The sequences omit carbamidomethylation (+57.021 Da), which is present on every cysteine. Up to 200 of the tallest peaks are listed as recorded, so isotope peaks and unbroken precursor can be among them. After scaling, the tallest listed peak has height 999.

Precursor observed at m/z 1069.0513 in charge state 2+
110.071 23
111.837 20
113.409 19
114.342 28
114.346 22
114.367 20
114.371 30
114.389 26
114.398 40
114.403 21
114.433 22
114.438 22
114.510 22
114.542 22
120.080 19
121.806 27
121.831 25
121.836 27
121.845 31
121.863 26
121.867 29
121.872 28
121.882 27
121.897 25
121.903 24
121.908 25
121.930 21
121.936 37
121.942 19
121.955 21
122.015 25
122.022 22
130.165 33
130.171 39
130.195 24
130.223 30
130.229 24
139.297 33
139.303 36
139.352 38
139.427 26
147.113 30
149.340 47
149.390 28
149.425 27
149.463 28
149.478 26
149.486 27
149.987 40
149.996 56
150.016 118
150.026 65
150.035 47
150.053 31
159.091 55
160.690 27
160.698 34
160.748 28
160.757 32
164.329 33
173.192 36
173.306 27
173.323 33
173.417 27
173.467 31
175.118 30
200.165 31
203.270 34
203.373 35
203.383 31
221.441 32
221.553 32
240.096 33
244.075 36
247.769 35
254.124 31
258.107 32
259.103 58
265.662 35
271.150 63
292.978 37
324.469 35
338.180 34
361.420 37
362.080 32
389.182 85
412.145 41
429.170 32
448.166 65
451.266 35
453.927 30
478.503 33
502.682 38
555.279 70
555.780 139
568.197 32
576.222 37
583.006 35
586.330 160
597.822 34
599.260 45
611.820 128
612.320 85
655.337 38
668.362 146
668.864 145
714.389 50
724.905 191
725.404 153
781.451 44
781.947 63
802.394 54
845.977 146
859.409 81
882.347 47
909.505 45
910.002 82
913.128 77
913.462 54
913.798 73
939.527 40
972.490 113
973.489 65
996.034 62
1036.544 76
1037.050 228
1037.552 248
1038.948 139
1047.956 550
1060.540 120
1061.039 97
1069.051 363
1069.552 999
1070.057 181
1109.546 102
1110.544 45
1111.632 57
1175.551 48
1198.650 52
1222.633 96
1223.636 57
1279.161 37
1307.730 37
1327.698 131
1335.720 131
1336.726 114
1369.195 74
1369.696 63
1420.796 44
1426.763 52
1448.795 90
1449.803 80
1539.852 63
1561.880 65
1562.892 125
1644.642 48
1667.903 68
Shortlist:
- NRPSFQEIHLLLLQQGDE [0.99]
Molecular formula: C94H149N27O30 | Precursor error: -3.9 ppm | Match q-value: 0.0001 | Source protein: Discoidin domain-containing receptor 2 (DDR2, Q16832) | Taxon: Homo sapiens | Neutral mass: 2136.088 Da | Stretches of unproven order: N1-R2, P3-E7, G16-E18
Ions assigned: immonium H at 110.071, immonium F at 120.080, b2-NH3 at 254.124, b2 at 271.150, int QQGD at 429.170, y4 at 448.166, b9^2 at 555.279, y5 at 576.222, b10^2 at 611.820, b10^2 iso1 at 612.320, b11^2 at 668.362, b11^2 iso1 at 668.864, b12^2 at 724.905, b12^2 iso1 at 725.404, b13^2 at 781.451, b13^2 iso1 at 781.947, y7 at 802.394, b7 at 859.409, b15^2 at 909.505, b15^2 iso1 at 910.002, b8 at 972.490, b8 iso1 at 973.489, prec-NH3^2 at 1060.540, prec-NH3^2 iso1 at 1061.039, prec^2 at 1069.051, b9 at 1109.546, b9 iso1 at 1110.544, b10 at 1222.633, b10 iso1 at 1223.636, a11 at 1307.730, b11 at 1335.720, b11 iso1 at 1336.726, b12 at 1448.795, b12 iso1 at 1449.803, b13 at 1561.880

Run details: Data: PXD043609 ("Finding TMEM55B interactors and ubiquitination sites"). The sample derives from Homo sapiens. Sample details: strain: U2OS; material: cells; genotype: overexpression of TMEM55B-GFP; extract: GFP immunoprecipitation, gel bands. Proteins were digested with trypsin. Run on Orbitrap Fusion Lumos, fragmented with HCD.